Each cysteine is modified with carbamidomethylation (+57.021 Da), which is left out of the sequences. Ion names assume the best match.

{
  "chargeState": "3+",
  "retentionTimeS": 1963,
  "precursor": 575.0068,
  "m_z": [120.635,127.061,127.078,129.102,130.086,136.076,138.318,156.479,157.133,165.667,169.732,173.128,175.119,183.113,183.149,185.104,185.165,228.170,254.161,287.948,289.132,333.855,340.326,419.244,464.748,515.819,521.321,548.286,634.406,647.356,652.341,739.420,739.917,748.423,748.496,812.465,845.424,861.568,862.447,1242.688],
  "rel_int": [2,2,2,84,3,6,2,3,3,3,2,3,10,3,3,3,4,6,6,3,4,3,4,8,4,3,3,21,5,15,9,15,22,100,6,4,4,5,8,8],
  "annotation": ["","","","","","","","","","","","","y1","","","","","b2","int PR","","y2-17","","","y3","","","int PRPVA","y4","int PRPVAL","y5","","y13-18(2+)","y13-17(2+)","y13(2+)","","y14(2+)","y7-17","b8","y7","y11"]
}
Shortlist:
1) VKPRPVALNTVELMR (near certain)
Mods: none | Calculated monoisotopic mass: 1721.9974 Da | Mass error: +0.7 ppm | Intensity explained: 60% | Cleavages seen: 8 of 14

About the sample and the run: The protease here was trypsin. The mass spectrometer was Orbitrap Fusion.